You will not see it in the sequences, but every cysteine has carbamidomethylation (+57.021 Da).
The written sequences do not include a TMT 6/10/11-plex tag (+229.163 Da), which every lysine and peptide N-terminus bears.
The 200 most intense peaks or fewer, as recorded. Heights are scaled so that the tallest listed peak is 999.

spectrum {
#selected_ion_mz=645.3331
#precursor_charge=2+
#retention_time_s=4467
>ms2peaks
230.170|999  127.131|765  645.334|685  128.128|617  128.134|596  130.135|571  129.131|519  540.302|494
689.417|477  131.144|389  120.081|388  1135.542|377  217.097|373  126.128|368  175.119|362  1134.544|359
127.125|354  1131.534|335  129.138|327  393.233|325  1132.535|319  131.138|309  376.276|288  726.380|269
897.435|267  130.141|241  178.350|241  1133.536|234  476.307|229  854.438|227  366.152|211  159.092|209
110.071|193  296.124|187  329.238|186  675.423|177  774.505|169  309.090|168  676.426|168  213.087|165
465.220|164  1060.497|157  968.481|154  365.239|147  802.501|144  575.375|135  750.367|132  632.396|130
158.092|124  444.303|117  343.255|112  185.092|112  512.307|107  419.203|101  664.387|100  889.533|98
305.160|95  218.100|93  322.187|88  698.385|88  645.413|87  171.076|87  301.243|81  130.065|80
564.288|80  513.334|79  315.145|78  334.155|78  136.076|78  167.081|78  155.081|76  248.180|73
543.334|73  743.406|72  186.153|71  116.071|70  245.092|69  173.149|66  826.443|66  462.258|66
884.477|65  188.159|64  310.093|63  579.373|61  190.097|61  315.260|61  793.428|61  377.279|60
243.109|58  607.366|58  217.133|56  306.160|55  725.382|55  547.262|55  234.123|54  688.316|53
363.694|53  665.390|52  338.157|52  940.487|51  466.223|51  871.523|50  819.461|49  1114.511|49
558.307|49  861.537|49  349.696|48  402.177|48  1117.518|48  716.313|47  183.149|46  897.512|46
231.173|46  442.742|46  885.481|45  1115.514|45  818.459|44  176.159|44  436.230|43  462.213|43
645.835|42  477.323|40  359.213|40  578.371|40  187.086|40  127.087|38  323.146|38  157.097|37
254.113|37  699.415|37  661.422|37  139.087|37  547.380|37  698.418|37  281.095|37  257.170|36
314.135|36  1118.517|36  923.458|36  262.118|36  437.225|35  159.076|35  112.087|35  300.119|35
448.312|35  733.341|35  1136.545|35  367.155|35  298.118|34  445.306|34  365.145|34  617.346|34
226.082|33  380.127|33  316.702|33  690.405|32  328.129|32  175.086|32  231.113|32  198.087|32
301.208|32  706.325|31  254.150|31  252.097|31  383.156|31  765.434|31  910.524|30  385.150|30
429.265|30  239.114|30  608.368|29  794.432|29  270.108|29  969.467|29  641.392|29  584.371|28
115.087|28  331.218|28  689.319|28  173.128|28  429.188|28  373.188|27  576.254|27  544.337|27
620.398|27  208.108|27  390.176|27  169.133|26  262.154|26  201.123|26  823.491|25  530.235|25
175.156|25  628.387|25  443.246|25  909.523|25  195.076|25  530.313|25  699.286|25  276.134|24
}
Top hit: YFWQNFR - very high, 99%
Formula: C61[13C]4H85N14[15N]O13; Error: -3.0 ppm; Bonds covered: 6 of 6; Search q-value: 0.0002; Order taken from the database: none
Ion assignments:
  112.087 immonium R-NH3
  120.081 immonium F
  126.128 reporter ion
  127.125 reporter ion
  127.131 reporter ion
  128.128 reporter ion
  128.134 reporter ion
  129.131 reporter ion
  129.138 reporter ion
  130.135 reporter ion
  130.141 reporter ion
  131.138 reporter ion
  131.144 reporter ion
  136.076 immonium Y
  158.092 y1-NH3
  159.092 immonium W
  175.119 y1
  230.170 cleaved tag
  231.173 cleaved tag M+1
  305.160 y2-NH3
  322.187 y2
  365.239 a1
  390.176 int. QNF
  393.233 b1
  419.203 y3-NH3
  429.188 int. WQN
  436.230 y3
  462.213 int. FWQ
  512.307 a2
  540.302 b2
  547.262 y4-NH3
  564.288 y4
  576.254 int. FWQN
  645.334 prec++
  645.835 prec++ M+1
  698.385 a3
  726.380 b3
  733.341 y5-NH3
  750.367 y5
  826.443 a4
  854.438 b4
  897.435 y6
  940.487 a5
  968.481 b5

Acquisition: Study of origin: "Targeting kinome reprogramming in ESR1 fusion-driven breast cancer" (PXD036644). Species in the dataset: Homo sapiens and Mus musculus. Sample conditions: material: patient-derived xenograft tumor; clinical group: ER-positive breast cancer; fraction: 04. Proteolysis was carried out with trypsin. The peptide ions were fragmented by HCD; the mass spectrometer was LTQ Orbitrap.